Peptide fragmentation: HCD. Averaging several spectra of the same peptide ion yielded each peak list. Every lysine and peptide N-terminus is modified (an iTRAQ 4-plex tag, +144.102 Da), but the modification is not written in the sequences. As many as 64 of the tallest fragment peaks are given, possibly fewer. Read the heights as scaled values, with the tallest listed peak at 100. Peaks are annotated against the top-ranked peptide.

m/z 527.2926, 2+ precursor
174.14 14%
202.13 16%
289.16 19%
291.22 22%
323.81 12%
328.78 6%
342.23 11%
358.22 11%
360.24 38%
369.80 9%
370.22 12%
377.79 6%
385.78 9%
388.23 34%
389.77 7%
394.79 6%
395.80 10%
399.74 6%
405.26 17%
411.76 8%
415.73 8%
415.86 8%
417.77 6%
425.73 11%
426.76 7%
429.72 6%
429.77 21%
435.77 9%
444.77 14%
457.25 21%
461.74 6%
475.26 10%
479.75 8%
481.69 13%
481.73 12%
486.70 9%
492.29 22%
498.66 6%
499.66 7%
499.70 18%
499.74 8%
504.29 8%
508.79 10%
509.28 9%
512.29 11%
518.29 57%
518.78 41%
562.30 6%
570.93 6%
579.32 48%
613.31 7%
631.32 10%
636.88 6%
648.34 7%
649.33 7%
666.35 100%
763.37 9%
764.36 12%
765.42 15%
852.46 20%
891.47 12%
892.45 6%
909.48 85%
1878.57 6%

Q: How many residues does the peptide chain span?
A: Number of residues: 8.

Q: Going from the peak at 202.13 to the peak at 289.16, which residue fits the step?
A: Taking the difference yields 87.03, in agreement with serine (S), residue mass 87.03.

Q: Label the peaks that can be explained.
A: a1 (174.14) | b1 (202.13) | b2 (289.16) | y1 (291.22) | a3 (360.24) | b3-H2O (370.22) | b3 (388.23) | y2 (405.26) | b4-H2O (457.25) | b4 (475.26) | y3 (492.29) | precursor-H2O^2+ (518.29) | precursor-NH3^2+ (518.78) | b5 (562.30) | y4 (579.32) | b6-H2O (631.32) | y5-H2O (648.34) | b6 (649.33) | y5 (666.35) | b7 (763.37) | y6 (765.42) | y7 (852.46)

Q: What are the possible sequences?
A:
1. GSVSSSNK	confident, 99%

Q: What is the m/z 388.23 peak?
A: The identity of the m/z 388.23 peak is b3: the first 3 residues (GSV), charge 1+.

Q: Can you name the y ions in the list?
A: y1, y2, y3, y4, y5, y6 and y7.

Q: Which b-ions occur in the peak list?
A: b1, b2, b3, b4, b5, b6 and b7.